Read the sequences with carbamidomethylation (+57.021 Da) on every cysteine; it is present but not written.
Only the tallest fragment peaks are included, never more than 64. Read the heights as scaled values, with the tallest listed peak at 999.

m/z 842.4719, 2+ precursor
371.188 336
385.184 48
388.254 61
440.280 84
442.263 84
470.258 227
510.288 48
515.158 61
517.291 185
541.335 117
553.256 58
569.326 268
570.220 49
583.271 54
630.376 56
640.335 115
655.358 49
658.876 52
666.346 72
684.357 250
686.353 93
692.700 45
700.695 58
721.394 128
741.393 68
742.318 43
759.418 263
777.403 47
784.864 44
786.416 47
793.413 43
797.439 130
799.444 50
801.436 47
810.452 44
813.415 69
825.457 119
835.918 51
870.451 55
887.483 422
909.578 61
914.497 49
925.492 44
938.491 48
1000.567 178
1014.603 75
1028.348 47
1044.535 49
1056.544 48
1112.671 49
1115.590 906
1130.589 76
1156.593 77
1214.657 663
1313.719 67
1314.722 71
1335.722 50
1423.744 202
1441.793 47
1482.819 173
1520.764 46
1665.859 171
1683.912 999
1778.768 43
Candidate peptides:
1. IEQVVDIQELEQIK [90%]
PTMs: none; Formula: C74H126N18O26; Monoisotopic mass: 1682.9091 Da; Error: +12.0 ppm; Cleavages seen: 10 of 13; From protein: UDP-glucose:glycoprotein glucosyltransferase (PDIGIT_LOCUS8399, A0A9W4UGJ6); Protein positions: 1488-1501; Precursor neutral mass: 1682.929 Da
What each peak is:
1683.912	precursor
1115.590	y9
1214.657	y10
887.483	y7
371.188	b3
569.326	b5
759.418	y6
684.357	b6
470.258	b4
1423.744	y12-H2O
517.291	y4
1000.567	y8
797.439	b7
721.394	y12²⁺
541.335	a5
442.263	a4
666.346	b6-H2O
1314.722	y11 M+1
1313.719	y11
388.254	y3
630.376	y5
870.451	y7-NH3
1441.793	y12
777.403	y13-NH3²⁺
1520.764	b13-NH3
925.492	b8

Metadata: The material is from Periconia digitata. The sample: strain: Y3 (CNCM I-4278); material: mycelium. The enzyme used for digestion was trypsin. Data were collected on timsTOF Pro.